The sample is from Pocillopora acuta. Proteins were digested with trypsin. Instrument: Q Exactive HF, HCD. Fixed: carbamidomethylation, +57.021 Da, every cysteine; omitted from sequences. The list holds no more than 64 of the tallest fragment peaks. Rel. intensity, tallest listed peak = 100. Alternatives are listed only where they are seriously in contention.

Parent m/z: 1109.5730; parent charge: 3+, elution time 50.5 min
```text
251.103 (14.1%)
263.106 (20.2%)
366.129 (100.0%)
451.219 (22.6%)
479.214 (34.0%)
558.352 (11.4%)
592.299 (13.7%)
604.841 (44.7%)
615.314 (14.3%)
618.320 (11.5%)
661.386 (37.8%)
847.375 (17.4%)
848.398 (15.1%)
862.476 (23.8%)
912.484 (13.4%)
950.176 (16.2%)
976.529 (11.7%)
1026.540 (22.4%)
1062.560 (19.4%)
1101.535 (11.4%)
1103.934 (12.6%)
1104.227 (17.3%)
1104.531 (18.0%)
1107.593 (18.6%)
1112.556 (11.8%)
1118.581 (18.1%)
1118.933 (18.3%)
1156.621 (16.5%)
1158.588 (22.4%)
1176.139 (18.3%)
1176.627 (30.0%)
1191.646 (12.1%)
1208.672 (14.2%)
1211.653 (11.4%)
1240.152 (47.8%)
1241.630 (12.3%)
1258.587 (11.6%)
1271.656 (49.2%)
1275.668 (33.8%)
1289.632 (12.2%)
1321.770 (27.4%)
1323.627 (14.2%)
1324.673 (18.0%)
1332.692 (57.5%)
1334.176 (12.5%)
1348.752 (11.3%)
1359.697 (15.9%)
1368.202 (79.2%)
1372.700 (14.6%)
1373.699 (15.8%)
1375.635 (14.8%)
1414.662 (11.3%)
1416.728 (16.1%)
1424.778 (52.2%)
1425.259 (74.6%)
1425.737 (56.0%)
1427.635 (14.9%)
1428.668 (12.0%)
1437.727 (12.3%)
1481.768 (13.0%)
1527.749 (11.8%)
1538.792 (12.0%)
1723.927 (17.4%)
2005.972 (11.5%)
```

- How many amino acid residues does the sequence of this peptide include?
  30 residues in total.

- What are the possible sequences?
  SYDILANAGAHYVIDSISDLPPVIEDINRR, 0.99

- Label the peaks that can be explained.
  558.352 y4, 1208.672 y10, 604.841 y10²⁺, 1321.770 y11, 661.386 y11²⁺, 1723.927 y15, 862.476 y15²⁺, 976.529 y17²⁺, 1107.593 y19²⁺, 1176.139 y20²⁺, 1211.653 y21²⁺, 1240.152 y22²⁺, 1275.668 y23²⁺, 1332.692 y24²⁺, 1368.202 y25²⁺, 1424.778 y26²⁺, 1538.792 y28²⁺, 251.103 b2, 366.129 b3, 479.214 b4, 592.299 b5, 848.398 b8, 2005.972 b19, 1191.646 y10-NH3, 1359.697 y25-NH3²⁺, 1258.587 b12-H2O, 451.219 a4

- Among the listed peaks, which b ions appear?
  b2, b3, b4, b5, b8 and b19.

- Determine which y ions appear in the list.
  y4, y10, y11, y15, y17, y19, y20, y21, y22, y23, y24, y25, y26 and y28.

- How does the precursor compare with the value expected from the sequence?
  The calculated m/z is 1109.5720, so the error is +0.9 ppm.

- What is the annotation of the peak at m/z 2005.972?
  m/z 2005.972 is assigned as b19, that is, the first 19 residues (SYDILANAGAHYVIDSISD), charge 1+.